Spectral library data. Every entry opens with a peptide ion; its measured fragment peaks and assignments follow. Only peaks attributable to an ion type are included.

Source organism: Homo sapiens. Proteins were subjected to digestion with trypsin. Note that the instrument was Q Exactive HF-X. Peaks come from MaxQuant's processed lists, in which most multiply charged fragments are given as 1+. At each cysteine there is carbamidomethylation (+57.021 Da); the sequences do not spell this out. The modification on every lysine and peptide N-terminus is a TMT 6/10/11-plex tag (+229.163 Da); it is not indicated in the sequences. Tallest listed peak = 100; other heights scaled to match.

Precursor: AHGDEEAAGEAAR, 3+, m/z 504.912
m/z: 610.316 Int.: 100 "b4"
m/z: 739.359 Int.: 46 "b5"
m/z: 868.401 Int.: 33 "b6"
m/z: 574.296 Int.: 28 "y6"
m/z: 503.258 Int.: 27 "y5"
m/z: 645.333 Int.: 24 "y7"
m/z: 219.637 Int.: 22 "b2++"
m/z: 711.364 Int.: 21 "a5"
m/z: 175.119 Int.: 19 "y1"
m/z: 317.194 Int.: 14 "y3"
m/z: 438.267 Int.: 14 "b2"
m/z: 301.208 Int.: 12 "b1"
m/z: 110.071 Int.: 10 "imm. H"
m/z: 102.055 Int.: 10 "imm. E"
m/z: 840.407 Int.: 9 "a6"
m/z: 939.438 Int.: 8 "b7"
m/z: 774.376 Int.: 8 "y8"
m/z: 258.109 Int.: 8 "int. AGE"
m/z: 850.391 Int.: 7 "b6-H2O"
m/z: 721.348 Int.: 7 "b5-H2O"
m/z: 248.148 Int.: 7 "b3++"
m/z: 158.093 Int.: 7 "y1-NH3"
m/z: 495.289 Int.: 5 "b3"
m/z: 230.171 Int.: 5 "intact tag"
m/z: 229.130 Int.: 5 "y2-NH3"
m/z: 329.146 Int.: 4 "int. EAAG"
m/z: 446.237 Int.: 4 "y4"
m/z: 300.167 Int.: 4 "y3-NH3"
m/z: 410.272 Int.: 4 "a2"
m/z: 273.213 Int.: 4 "a1"
m/z: 187.072 Int.: 3 "int. GE"
m/z: 921.428 Int.: 3 "b7-H2O"
Confidence in the match: almost certain, 99%

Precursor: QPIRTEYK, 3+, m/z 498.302
m/z: 1492.887 Int.: 100 "p"
m/z: 230.170 Int.: 67 "intact tag"
m/z: 358.229 Int.: 36 "b1"
m/z: 376.276 Int.: 24 "y1"
m/z: 539.340 Int.: 17 "y2"
m/z: 1135.664 Int.: 12 "y7"
m/z: 330.234 Int.: 11 "a1"
m/z: 540.371 Int.: 11 "a3"
m/z: 102.055 Int.: 10 "imm. E"
m/z: 136.076 Int.: 10 "imm. Y"
m/z: 769.430 Int.: 9 "y4"
m/z: 908.503 Int.: 5 "y5-NH3"
m/z: 112.087 Int.: 5 "imm. R-NH3"
m/z: 954.557 Int.: 5 "b6"
Confidence in the match: almost certain, 98%

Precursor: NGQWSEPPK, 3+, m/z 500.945
m/z: 230.170 Int.: 100 "intact tag"
m/z: 376.276 Int.: 66 "y1"
m/z: 473.329 Int.: 60 "y2"
m/z: 570.381 Int.: 25 "y3"
m/z: 529.293 Int.: 23 "b3"
m/z: 159.092 Int.: 18 "imm. W"
m/z: 102.055 Int.: 8 "imm. E"
m/z: 715.371 Int.: 7 "b4"
m/z: 237.168 Int.: 7 "y2++"
Confidence in the match: almost certain, 99%